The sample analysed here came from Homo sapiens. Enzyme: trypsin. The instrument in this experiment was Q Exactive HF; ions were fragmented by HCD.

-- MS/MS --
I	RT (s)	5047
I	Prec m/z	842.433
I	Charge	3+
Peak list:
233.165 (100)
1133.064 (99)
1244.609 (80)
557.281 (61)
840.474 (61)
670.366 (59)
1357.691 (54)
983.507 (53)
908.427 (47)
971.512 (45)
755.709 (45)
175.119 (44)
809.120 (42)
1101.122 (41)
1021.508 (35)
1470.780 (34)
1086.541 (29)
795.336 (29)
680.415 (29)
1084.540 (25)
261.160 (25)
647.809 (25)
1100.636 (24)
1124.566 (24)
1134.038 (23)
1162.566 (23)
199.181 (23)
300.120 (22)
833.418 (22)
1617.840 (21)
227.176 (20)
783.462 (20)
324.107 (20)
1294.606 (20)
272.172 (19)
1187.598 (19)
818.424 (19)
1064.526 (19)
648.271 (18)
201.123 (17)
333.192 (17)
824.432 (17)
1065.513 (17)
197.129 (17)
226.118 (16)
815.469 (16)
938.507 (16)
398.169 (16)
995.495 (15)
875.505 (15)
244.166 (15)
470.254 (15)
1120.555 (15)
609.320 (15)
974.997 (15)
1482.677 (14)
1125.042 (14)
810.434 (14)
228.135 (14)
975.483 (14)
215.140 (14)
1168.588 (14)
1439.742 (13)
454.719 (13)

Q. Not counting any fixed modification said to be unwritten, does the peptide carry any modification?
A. No, there is none to report.

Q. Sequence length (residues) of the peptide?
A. It contains 23 residues.

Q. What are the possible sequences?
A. FLPSDPNHFIIGTDMGLISHGTR
Conf.: confident, 99%

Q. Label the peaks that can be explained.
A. y1 175.12, int(II-CO) 199.18, int(IS) 201.12, int(II) 227.18, a2 233.17, b2 261.16, int(PSD) 300.12, y3 333.19, b8^2 454.72, y4 470.25, y5 557.28, int(PNHFI) 609.32, y6 670.37, y21^3 755.71, y7 783.46, y8 840.47, b8 908.43, y9 971.51, y18-NH3^2 975.00, y18^2 983.51, y20^2 1084.54, y10 1086.54, y21-NH3^2 1124.57, y21^2 1133.06, b10 1168.59, y11 1187.60, y12 1244.61, y13 1357.69, b13 1439.74, y14 1470.78, y15 1617.84